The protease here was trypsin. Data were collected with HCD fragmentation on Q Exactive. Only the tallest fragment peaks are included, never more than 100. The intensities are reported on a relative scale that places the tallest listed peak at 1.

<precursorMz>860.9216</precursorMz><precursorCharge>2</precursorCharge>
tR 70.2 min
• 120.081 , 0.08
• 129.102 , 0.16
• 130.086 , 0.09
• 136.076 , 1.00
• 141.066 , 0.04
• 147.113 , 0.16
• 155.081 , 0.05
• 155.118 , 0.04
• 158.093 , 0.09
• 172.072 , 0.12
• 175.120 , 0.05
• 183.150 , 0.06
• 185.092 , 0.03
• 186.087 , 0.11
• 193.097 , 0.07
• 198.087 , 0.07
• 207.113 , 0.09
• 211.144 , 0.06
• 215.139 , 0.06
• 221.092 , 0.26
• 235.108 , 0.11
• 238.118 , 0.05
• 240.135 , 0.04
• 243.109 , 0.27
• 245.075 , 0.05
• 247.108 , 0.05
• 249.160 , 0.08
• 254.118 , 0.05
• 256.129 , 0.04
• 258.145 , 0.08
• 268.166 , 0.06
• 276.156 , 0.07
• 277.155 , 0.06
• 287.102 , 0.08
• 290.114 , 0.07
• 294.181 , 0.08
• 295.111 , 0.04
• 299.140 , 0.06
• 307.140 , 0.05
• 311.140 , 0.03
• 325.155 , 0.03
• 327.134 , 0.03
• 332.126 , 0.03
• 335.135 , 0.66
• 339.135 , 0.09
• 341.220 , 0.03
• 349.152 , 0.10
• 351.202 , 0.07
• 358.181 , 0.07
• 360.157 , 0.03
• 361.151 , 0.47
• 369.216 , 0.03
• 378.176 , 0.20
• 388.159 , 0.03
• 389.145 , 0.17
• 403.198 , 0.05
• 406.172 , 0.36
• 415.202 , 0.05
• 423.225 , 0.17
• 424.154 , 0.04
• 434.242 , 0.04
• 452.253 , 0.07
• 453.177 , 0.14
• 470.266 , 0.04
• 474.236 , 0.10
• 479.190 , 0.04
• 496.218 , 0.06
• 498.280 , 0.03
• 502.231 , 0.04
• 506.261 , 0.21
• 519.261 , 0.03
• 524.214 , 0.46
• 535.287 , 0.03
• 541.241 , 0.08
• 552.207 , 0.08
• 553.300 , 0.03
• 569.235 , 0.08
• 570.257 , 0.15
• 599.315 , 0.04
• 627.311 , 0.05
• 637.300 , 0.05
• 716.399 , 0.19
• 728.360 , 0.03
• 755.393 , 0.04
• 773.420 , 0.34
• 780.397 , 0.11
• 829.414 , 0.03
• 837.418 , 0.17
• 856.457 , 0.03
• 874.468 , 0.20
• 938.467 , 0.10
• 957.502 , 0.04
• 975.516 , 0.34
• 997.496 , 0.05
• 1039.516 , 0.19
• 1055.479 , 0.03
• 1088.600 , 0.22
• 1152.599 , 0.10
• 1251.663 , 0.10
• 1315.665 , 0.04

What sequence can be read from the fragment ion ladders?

Charge 2+ and m/z 860.9216 put the neutral mass of the precursor at 1719.829 Da.

Reading the y ions from the C-terminus, with water plus a proton (19.018) as the start:
y1 147.113: +128.095 = K
y2 276.156: +129.043 = E
y3 423.225: +147.069 = F
y4 570.257: +147.032 = M(+15.99)
y6 780.397: +210.140 = a gap that may be L/I + P (this step gives no order)
y7 837.418: +57.021 = G
y8 938.467: +101.049 = T
y9 1039.516: +101.049 = T
y10 1152.599: +113.083 = L/I
y11 1315.665: +163.066 = Y
Going from the last y ion to the whole peptide (MH+): 405.17 = residues not identified by this step

From the N-terminus, the b series, with one proton (1.007) as its origin:
b2 221.092: +220.085 = a gap that may be G + Y (this step gives no order)
b3 335.135: +114.043 = N
b4 406.172: +71.037 = A
b5 569.235: +163.063 = Y

That gives <gap 220.085>NAYLTTG<gap 210.140>M[Oxidation]FEK; these steps do not settle the rest. Any L could be I.

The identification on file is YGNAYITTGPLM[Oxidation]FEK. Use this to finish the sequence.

YG weighs 220.085, for the gap of 220.085.
PL weighs 210.137, for the gap of 210.140.
The peptide's calculated mass is 1719.818 Da.

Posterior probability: 99%
Fragment assignments: y1+ (147.11); y2+ (276.16); y3+ (423.23); y4+ (570.26); y6+ (780.40); y7+ (837.42); y8+ (938.47); y9+ (1039.52); y10+ (1152.60); y11+ (1315.67); b2+ (221.09); b3+ (335.14); b4+ (406.17); b5+ (569.24); y1-H2O+ (129.10); y1-NH3+ (130.09); y2-H2O+ (258.15); y4-CH4SO+ (506.26); y6-CH4SO+ (716.40); y7-CH4SO+ (773.42); y8-CH4SO+ (874.47); y9-CH4SO+ (975.52); y10-CH4SO+ (1088.60); y11-CH4SO+ (1251.66); b4-H2O+ (388.16); b4-NH3+ (389.15); b5-NH3+ (552.21); a2+ (193.10); a3+ (307.14); a4+ (378.18); a5+ (541.24); internal-TGP-H2O (238.12); internal-GNA (243.11); internal-TGP (256.13); internal-GPL (268.17); internal-NAY (349.15); internal-PLM[Oxidation] (358.18); internal-TGPL (369.22); internal-GPLM[Oxidation] (415.20); internal-M[Oxidation]FE (424.15); immonium F (120.08); immonium Y (136.08)